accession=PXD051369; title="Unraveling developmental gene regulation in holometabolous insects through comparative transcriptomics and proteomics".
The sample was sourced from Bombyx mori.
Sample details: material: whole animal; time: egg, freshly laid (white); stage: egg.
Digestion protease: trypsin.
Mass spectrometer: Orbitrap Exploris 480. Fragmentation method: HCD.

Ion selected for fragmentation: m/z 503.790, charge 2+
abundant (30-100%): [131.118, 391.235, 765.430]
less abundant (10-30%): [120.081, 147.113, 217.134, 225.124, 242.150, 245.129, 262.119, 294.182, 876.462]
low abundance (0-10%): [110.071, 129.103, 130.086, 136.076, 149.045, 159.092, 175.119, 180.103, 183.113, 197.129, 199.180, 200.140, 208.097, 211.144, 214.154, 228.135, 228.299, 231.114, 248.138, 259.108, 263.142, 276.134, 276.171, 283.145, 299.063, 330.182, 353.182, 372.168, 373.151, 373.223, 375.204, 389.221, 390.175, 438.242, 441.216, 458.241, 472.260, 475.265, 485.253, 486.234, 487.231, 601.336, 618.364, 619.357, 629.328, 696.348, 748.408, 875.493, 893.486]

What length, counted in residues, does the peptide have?
Length: 8 residues.

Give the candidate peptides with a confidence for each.
LQFNIPFK (0.99)

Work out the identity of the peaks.
120.081 -> Imm-F, 129.103 -> y1-18, 130.086 -> y1-17, 147.113 -> y1, 200.140 -> internal-NI-28, 211.144 -> internal-IP, 214.154 -> a2, 217.134 -> internal-PF-28, 225.124 -> b2-17, 228.135 -> internal-NI, 242.150 -> b2, 245.129 -> internal-PF, 248.138 -> internal-QF-28, 262.119 -> internal-FN, 276.134 -> internal-QF, 276.171 -> y2-18, 294.182 -> y2, 373.223 -> y3-18, 375.204 -> internal-FNI, 389.221 -> b3, 390.175 -> internal-QFN, 391.235 -> y3, 472.260 -> internal-FNIP, 485.253 -> b4-18, 486.234 -> b4-17, 601.336 -> y5-17, 618.364 -> y5, 748.408 -> y6-17, 765.430 -> y6, 876.462 -> y7-17, 893.486 -> y7

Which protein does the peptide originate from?
Vitellogenin (VG, Q27309), residues 1012 to 1019; the same sequence is also encoded elsewhere (other genes: 1).

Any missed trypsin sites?
Missed cleavages: none.

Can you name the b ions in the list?
b2 and b3.

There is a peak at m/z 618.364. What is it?
The ion y5 gives the peak at m/z 618.364; it corresponds to the last 5 residues (NIPFK), charge 1+.